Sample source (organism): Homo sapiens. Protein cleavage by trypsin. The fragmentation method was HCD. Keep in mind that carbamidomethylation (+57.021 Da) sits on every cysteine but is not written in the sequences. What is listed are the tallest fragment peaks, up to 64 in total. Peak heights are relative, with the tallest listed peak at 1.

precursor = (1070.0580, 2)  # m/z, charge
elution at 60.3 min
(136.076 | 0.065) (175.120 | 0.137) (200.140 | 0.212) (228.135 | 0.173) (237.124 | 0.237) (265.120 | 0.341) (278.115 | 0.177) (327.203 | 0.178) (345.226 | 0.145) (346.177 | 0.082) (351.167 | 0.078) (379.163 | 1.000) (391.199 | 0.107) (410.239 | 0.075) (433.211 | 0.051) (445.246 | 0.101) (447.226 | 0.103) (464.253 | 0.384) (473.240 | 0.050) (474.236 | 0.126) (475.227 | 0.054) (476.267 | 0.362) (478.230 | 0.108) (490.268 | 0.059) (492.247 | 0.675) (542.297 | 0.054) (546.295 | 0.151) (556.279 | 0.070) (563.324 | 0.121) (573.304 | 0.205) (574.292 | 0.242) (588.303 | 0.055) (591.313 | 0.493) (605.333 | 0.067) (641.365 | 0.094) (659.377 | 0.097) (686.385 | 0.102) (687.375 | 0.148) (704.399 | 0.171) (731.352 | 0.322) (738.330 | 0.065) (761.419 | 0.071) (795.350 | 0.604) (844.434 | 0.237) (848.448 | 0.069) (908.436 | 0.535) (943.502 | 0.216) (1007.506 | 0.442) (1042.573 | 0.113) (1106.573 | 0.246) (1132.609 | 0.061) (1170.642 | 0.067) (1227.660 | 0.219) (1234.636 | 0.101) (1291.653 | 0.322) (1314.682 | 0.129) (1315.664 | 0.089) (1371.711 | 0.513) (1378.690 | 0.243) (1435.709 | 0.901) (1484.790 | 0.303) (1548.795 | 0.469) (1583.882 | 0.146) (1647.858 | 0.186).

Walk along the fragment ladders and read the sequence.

Precursor m/z 1070.0580, charge 2+, neutral mass 2138.101 Da.

y ladder from the C-terminus, baseline water + proton = 19.018:
y1 175.120: +156.102 = R
y3 345.226: +170.106 = a gap, perhaps A + V, or G + L/I
y4 476.267: +131.041 = M
y6 738.330: +262.063 = a gap, perhaps D + M(+15.99), or M + M
y7 795.350: +57.020 = G
y8 908.436: +113.086 = L/I
y9 1007.506: +99.070 = V
y10 1106.573: +99.067 = V
y11 1234.636: +128.063 = Q
y12 1291.653: +57.017 = G
y13 1378.690: +87.037 = S
y14 1435.709: +57.019 = G
y16 1647.858: +212.149 = a gap, perhaps L/I + V
Beyond the last y ion, up to the whole peptide (MH+): 491.25 = residues left unassigned

b series, read from the N-terminus, starting from a proton (1.007):
b2 265.120: +264.113 = a gap, perhaps T + Y
b3 379.163: +114.043 = N
b4 492.247: +113.084 = L/I
b5 591.313: +99.066 = V
b6 704.399: +113.086 = L/I
b7 761.419: +57.020 = G
b8 848.448: +87.029 = S
b? 1132.609: +284.161 = a gap, perhaps Q + R

Reading, N- to C-terminus: [264.113 Da]NLVLGSGQVVLG[262.063 Da]M[170.106 Da]R (unresolved stretches are given as masses). L = Leu or Ile.

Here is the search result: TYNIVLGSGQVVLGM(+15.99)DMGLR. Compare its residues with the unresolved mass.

Gap 264.113 -> TY (264.111)
Gap 262.063 -> M(+15.99)D (262.062)
Gap 170.106 -> GL (170.106)
Total: 2138.086 Da calculated, 2138.101 Da from the precursor.

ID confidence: 0.98
Peak labels: 136.076 imm Y, 175.120 y1, 200.140 int NI-28, 228.135 int NI, 237.124 a2, 265.120 b2, 278.115 int YN, 327.203 int NIV, 345.226 y3, 351.167 a3, 379.163 b3, 391.199 int YNI, 464.253 a4, 474.236 b4-18, 476.267 y4, 490.268 int YNIV, 492.247 b4, 563.324 a5, 573.304 b5-18, 574.292 b5-17, 591.313 b5, 686.385 b6-18, 687.375 b6-17, 704.399 b6, 731.352 y7-64, 738.330 y6, 761.419 b7, 795.350 y7, 844.434 y8-64, 848.448 b8, 908.436 y8, 943.502 y9-64, 1007.506 y9, 1042.573 y10-64, 1106.573 y10, 1132.609 b11, 1170.642 y11-64, 1227.660 y12-64, 1234.636 y11, 1291.653 y12, 1314.682 y13-64, 1371.711 y14-64, 1378.690 y13, 1435.709 y14, 1484.790 y15-64, 1647.858 y16